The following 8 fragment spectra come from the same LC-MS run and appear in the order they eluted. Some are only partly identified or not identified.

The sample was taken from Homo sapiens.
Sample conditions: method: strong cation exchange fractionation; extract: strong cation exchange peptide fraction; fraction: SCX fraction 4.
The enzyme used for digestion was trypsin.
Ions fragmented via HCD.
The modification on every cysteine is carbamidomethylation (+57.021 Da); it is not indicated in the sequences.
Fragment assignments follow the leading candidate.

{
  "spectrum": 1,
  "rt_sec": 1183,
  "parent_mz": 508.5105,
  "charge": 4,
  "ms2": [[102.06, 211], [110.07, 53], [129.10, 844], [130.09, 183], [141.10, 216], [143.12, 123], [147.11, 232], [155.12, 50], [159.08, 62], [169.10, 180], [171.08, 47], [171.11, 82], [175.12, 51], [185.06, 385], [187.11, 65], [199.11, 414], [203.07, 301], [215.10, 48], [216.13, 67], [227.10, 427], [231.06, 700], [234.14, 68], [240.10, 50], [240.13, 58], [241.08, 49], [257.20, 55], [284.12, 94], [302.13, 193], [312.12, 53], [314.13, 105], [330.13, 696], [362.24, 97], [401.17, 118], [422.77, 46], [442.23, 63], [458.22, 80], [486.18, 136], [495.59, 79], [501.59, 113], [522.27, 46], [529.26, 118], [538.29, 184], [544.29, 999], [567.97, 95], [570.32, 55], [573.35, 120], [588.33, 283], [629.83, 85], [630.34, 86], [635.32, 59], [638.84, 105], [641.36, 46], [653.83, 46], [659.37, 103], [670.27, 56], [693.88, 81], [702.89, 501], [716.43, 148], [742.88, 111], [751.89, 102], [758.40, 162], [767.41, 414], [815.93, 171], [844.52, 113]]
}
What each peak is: 147.11 -> y1; 362.24 -> y3; 588.33 -> y5; 716.43 -> y6; 844.52 -> y7; 422.77 -> y7 2+; 573.35 -> y10 2+; 659.37 -> y12 2+; 702.89 -> y13 2+; 767.41 -> y14 2+; 815.93 -> y15 2+; 544.29 -> y15 3+; 567.97 -> y16 3+; 231.06 -> b2; 330.13 -> b3; 401.17 -> b4; 129.10 -> y1-H2O; 130.09 -> y1-NH3; 257.20 -> y2-H2O; 570.32 -> y5-H2O; 693.88 -> y13-H2O 2+; 758.40 -> y14-H2O 2+; 312.12 -> b3-H2O; 203.07 -> a2; 302.13 -> a3; 141.10 -> int. AP-CO; 143.12 -> int. VA-CO; 169.10 -> int. AP; 171.11 -> int. VA; 187.11 -> int. DV-CO; 199.11 -> int. PE-CO; 215.10 -> int. DV; 216.13 -> int. SK; 227.10 -> int. PE; 314.13 -> int. PES; 442.23 -> int. KPES; 486.18 -> int. PESGD; 102.06 -> E immonium
ID: DDVAPESGDTTVKKPESKK
Match confidence: secure, 99%
Backbone bonds with an ion: 12 of 18; Protein's organism: Homo sapiens; Neutral mass: 2030.013 Da

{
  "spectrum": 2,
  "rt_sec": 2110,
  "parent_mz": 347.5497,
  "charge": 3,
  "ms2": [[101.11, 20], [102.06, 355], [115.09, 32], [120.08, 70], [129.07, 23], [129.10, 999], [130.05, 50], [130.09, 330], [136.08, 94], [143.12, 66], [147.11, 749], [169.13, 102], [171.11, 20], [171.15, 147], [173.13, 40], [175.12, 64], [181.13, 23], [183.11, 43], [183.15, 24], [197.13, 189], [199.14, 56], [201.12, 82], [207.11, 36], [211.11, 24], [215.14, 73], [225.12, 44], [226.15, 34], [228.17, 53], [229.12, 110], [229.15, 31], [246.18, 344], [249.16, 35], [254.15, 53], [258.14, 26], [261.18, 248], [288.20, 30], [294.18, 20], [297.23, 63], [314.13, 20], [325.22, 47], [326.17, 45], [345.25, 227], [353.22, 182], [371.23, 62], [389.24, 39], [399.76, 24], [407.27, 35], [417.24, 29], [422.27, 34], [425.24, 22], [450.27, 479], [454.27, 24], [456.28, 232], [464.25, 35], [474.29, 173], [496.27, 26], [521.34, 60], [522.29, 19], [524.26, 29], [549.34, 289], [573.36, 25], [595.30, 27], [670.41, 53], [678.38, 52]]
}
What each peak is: 147.11 -> y1; 246.18 -> y2; 345.25 -> y3; 173.13 -> y3 2+; 474.29 -> y4; 573.36 -> y5; 670.41 -> y6; 399.76 -> y7 2+; 371.23 -> b3; 129.10 -> y1-H2O; 130.09 -> y1-NH3; 228.17 -> y2-H2O; 229.15 -> y2-NH3; 456.28 -> y4-H2O; 225.12 -> b2-H2O; 353.22 -> b3-H2O; 450.27 -> b4-H2O; 549.34 -> b5-H2O; 678.38 -> b6-H2O; 102.06 -> a1; 215.14 -> a2; 169.13 -> int. PV-CO; 171.15 -> int. VV-CO; 197.13 -> int. PV; 199.14 -> int. VV; 201.12 -> int. VE-CO; 211.11 -> int. VE-H2O; 226.15 -> int. KP; 229.12 -> int. VE; 325.22 -> int. KPV; 326.17 -> int. PVE; 425.24 -> int. PVEV; 454.27 -> int. KPVE; 101.11 -> K immonium
ID: ELKPVEVVK
Match confidence: secure, 99%
Backbone bonds with an ion: 7 of 8; Protein's organism: Homo sapiens; Neutral mass: 1039.627 Da

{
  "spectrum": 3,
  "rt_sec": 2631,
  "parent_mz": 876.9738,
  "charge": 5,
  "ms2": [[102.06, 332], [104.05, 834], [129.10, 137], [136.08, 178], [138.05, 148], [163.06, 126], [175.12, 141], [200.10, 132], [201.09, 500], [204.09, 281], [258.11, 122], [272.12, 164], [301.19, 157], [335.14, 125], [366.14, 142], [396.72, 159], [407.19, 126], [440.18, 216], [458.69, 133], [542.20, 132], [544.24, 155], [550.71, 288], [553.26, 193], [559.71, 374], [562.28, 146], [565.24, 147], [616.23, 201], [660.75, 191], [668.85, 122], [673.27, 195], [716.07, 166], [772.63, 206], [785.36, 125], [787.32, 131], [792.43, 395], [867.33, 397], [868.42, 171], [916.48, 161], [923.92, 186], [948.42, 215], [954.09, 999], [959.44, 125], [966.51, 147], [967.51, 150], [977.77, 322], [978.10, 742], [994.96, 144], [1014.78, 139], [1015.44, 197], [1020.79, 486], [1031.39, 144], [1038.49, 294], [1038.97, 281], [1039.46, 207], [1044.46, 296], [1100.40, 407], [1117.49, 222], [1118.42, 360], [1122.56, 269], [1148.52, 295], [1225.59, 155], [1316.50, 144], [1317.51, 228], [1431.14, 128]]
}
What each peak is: 301.19 -> y3; 792.43 -> y7; 396.72 -> y7 2+; 1122.56 -> y10; 668.85 -> y12 2+; 1148.52 -> y20 2+; 954.09 -> y25 3+; 977.77 -> y26 3+; 1020.79 -> y27 3+; 1044.46 -> y28 3+; 200.10 -> b2; 544.24 -> b5; 673.27 -> b6; 787.32 -> b7; 1031.39 -> b9; 1118.42 -> b10; 129.10 -> y1-H2O; 553.26 -> y10-NH3 2+; 1100.40 -> b10-H2O; 272.12 -> int. AEA; 565.24 -> int. PESNH; 102.06 -> E immonium; 104.05 -> M immonium; 978.10 -> y26 3+ M+1
ID: QASEQENEDSMAEAPESNHPEDQETMETISQDPEHKGPK with an M+1 precursor
Match confidence: favoured, 80%
Close rivals: QASEQENEDSMAEAPESN[Deamidated]HPEDQETMETISQDPEHKGPK (outside chance, 10%)
Protein's organism: Homo sapiens; Neutral mass: 4379.833 Da (M+1 peak)

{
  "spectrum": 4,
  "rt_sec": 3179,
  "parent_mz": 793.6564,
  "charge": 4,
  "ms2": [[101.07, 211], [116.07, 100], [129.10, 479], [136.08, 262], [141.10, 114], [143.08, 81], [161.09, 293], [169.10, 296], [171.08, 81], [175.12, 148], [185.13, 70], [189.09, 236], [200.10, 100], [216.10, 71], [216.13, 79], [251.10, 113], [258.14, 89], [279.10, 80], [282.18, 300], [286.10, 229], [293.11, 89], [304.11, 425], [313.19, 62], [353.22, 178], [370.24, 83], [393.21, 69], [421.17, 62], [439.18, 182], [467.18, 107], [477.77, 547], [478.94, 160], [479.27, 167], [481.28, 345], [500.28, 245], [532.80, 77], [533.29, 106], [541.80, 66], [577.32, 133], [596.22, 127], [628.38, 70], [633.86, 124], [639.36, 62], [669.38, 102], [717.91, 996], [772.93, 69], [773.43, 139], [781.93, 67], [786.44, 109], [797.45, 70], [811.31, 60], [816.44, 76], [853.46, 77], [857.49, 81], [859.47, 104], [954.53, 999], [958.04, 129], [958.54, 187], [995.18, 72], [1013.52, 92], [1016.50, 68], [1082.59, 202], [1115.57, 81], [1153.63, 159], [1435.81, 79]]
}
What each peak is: 175.12 -> y1; 500.28 -> y4; 628.38 -> y5; 786.44 -> y7; 857.49 -> y8; 954.53 -> y9; 477.77 -> y9 2+; 1082.59 -> y10; 541.80 -> y10 2+; 1153.63 -> y11; 577.32 -> y11 2+; 633.86 -> y12 2+; 669.38 -> y13 2+; 717.91 -> y14 2+; 478.94 -> y14 3+; 781.93 -> y15 2+; 958.04 -> y19 2+; 816.44 -> y24 3+; 189.09 -> b2; 304.11 -> b3; 467.18 -> b4; 596.22 -> b5; 811.31 -> b7; 532.80 -> y10-H2O 2+; 533.29 -> y10-NH3 2+; 772.93 -> y15-H2O 2+; 773.43 -> y15-NH3 2+; 171.08 -> b2-H2O; 286.10 -> b3-H2O; 161.09 -> a2; 439.18 -> a4; 141.10 -> int. PA-CO; 169.10 -> int. PA; 185.13 -> int. AL; 200.10 -> int. AQ; 216.10 -> int. QS; 216.13 -> int. SK; 251.10 -> int. DY-CO; 279.10 -> int. DY; 282.18 -> int. PAL; 293.11 -> int. YE; 313.19 -> int. SKP; 353.22 -> int. PALA; 421.17 -> int. YEQ; 481.28 -> int. PALAQ; 101.07 -> Q immonium; 136.08 -> Y immonium; 479.27 -> y14 3+ M+1; 958.54 -> y19 2+ M+1
ID: TSDYEQSETSKPALAQPALAQPASAKPVER with an M+1 precursor
Match confidence: probable, 90%
Backbone bonds with an ion: 19 of 29; Protein's organism: Homo sapiens; Neutral mass: 3170.596 Da (M+1 peak)

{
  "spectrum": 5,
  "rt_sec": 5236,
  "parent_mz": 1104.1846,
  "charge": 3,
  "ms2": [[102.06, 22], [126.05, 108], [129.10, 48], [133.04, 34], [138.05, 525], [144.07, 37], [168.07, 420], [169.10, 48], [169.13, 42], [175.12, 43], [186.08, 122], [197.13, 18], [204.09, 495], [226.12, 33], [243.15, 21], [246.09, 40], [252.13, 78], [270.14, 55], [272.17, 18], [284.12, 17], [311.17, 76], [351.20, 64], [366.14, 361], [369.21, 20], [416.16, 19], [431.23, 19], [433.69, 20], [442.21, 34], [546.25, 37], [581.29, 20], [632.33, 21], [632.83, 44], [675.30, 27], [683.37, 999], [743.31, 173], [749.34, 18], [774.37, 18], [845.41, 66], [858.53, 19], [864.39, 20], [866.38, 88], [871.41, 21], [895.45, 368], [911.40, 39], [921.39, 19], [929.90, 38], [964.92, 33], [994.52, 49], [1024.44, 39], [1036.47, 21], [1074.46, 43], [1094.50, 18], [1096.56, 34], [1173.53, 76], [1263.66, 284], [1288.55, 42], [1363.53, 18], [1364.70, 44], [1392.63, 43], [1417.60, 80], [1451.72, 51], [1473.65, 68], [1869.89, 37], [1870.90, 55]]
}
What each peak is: 683.37 -> y6; 895.45 -> y8; 994.52 -> y9; 1263.66 -> y12; 632.33 -> y12 2+; 1364.70 -> y13; 1451.72 -> y14; 243.15 -> b2; 743.31 -> b7; 911.40 -> b9; 1074.46 -> b10; 1173.53 -> b11; 1288.55 -> b12; 1417.60 -> b13; 864.39 -> b16 2+; 929.90 -> b17 2+; 129.10 -> y1-H2O; 226.12 -> b2-NH3; 921.39 -> b17-NH3 2+; 964.92 -> b18-NH3 2+; 169.10 -> int. PA; 169.13 -> int. PV-CO; 197.13 -> int. PV; 246.09 -> int. NM; 252.13 -> int. TPA-H2O; 270.14 -> int. TPA; 284.12 -> int. PGE; 311.17 -> int. PVN; 369.21 -> int. PATV; 431.23 -> int. PAYV; 442.21 -> int. PVNM; 546.25 -> int. PAYVD; 581.29 -> int. PATVPD; 675.30 -> int. PAYVDE; 102.06 -> E immonium; 133.04 -> C(cam) immonium; 632.83 -> y12 2+ M+1
ID: NKCGPGEPAYVDEPVNMSTPATVPDPPENVK with an M+1 precursor
Match confidence: probable, 90%
Backbone bonds with an ion: 14 of 30; Protein's organism: Homo sapiens; Neutral mass: 3309.532 Da (M+1 peak)

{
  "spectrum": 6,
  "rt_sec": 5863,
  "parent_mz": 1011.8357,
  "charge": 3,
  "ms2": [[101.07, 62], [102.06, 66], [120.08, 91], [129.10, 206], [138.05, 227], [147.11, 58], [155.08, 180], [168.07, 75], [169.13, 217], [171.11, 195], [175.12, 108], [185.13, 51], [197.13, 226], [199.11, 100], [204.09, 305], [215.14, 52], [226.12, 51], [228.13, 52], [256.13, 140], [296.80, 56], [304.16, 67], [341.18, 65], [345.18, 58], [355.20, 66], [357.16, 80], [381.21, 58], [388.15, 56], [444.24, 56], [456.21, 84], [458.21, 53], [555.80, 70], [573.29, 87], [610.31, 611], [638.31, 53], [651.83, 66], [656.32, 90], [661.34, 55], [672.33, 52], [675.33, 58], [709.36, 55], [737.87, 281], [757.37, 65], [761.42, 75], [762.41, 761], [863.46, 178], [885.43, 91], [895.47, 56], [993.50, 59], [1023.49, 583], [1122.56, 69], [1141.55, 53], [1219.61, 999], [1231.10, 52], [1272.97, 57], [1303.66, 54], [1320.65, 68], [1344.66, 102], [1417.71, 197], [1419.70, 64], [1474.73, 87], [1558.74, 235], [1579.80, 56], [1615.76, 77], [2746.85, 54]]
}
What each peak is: 175.12 -> y1; 304.16 -> y2; 762.41 -> y6; 863.46 -> y7; 1023.49 -> y8; 1122.56 -> y9; 1219.61 -> y10; 610.31 -> y10 2+; 1320.65 -> y11; 1417.71 -> y12; 709.36 -> y12 2+; 1474.73 -> y13; 737.87 -> y13 2+; 1344.66 -> y24 2+; 345.18 -> b4; 573.29 -> b6; 672.33 -> b13 2+; 1558.74 -> b15; 651.83 -> y11-H2O 2+; 226.12 -> b3-H2O; 656.32 -> b7-H2O; 155.08 -> int. GP; 169.13 -> int. PV-CO; 171.11 -> int. TP-CO; 197.13 -> int. PV; 199.11 -> int. TP; 215.14 -> int. TL; 256.13 -> int. GPT; 355.20 -> int. PEK; 357.16 -> int. PVC; 388.15 -> int. DSQG; 444.24 -> int. KTVD; 458.21 -> int. TPVC; 101.07 -> Q immonium; 102.06 -> E immonium; 120.08 -> F immonium
ID: VSGTLDTPEKTVDSQGPTPVCTPTFLER with an M+1 precursor
Match confidence: probable, 90%
Backbone bonds with an ion: 13 of 27; Protein's organism: Homo sapiens; Neutral mass: 3032.485 Da (M+1 peak)

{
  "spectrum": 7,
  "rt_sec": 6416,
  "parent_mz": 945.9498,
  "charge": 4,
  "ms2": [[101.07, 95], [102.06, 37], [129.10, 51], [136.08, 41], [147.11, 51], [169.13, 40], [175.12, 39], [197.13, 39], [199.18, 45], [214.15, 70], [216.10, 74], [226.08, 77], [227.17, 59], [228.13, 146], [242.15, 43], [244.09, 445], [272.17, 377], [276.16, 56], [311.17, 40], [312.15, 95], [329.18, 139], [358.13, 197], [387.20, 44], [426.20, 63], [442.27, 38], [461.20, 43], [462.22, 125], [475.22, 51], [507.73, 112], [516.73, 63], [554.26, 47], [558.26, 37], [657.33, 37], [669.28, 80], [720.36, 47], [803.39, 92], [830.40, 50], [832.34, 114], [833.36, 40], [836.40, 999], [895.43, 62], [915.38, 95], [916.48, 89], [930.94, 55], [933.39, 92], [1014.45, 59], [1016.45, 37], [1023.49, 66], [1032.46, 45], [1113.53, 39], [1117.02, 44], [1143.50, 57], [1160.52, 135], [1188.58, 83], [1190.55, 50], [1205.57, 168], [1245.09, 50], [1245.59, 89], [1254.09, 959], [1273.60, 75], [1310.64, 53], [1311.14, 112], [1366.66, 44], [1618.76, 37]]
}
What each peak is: 147.11 -> y1; 276.16 -> y2; 462.22 -> y4; 895.43 -> y15 2+; 930.94 -> y16 2+; 1113.53 -> y19 2+; 1205.57 -> y21 2+; 1254.09 -> y22 2+; 836.40 -> y22 3+; 1310.64 -> y23 2+; 244.09 -> b2; 358.13 -> b3; 554.26 -> b5; 669.28 -> b6; 832.34 -> b7; 933.39 -> b8; 1032.46 -> b9; 1160.52 -> b10; 1273.60 -> b11; 129.10 -> y1-H2O; 1245.09 -> y22-H2O 2+; 1245.59 -> y22-NH3 2+; 226.08 -> b2-H2O; 915.38 -> b8-H2O; 1014.45 -> b9-H2O; 1143.50 -> b10-NH3; 216.10 -> a2; 169.13 -> int. PV-CO; 197.13 -> int. PV; 214.15 -> int. QI-CO; 228.13 -> int. VQ; 242.15 -> int. QI; 311.17 -> int. NPV; 312.15 -> int. PVD; 329.18 -> int. TVQ; 426.20 -> int. NPVD; 442.27 -> int. TVQI; 475.22 -> int. PVDY; 101.07 -> Q immonium; 102.06 -> E immonium; 136.08 -> Y immonium; 1311.14 -> y23 2+ M+1
ID: NENPVDYTVQIPPSTTYAITPMKRPMEEDGEEK with an M+1 precursor
Match confidence: probable, 90%
Backbone bonds with an ion: 16 of 32; Protein's organism: Homo sapiens; Neutral mass: 3779.770 Da (M+1 peak)

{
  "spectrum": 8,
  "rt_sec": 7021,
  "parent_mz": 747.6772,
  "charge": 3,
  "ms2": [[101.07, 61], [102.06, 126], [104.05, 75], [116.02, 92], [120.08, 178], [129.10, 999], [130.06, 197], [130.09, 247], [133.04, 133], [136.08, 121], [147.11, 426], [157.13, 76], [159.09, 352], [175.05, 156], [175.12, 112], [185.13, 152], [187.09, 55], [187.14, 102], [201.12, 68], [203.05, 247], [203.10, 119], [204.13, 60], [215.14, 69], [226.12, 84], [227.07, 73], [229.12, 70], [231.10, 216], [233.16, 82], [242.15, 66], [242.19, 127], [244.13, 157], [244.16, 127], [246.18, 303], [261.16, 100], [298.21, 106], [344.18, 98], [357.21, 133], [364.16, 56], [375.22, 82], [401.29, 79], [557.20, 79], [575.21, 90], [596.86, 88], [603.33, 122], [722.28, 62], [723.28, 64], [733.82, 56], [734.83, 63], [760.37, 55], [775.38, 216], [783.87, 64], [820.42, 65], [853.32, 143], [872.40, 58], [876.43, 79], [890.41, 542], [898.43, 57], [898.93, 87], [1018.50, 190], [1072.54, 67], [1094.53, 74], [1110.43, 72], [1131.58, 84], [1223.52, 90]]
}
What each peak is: 147.11 -> y1; 246.18 -> y2; 375.22 -> y3; 603.33 -> y5; 775.38 -> y7; 129.10 -> y1-H2O; 130.09 -> y1-NH3; 357.21 -> y3-H2O; 872.40 -> y8-NH3; 102.06 -> E immonium; 104.05 -> M immonium; 120.08 -> F immonium; 133.04 -> C(cam) immonium; 159.09 -> W immonium
ID: [Carbamyl]-CDKEFMWALKNGDLDEVK
Match confidence: probable, 90%
Backbone bonds with an ion: 5 of 17; Protein's organism: Homo sapiens; Neutral mass: 2240.010 Da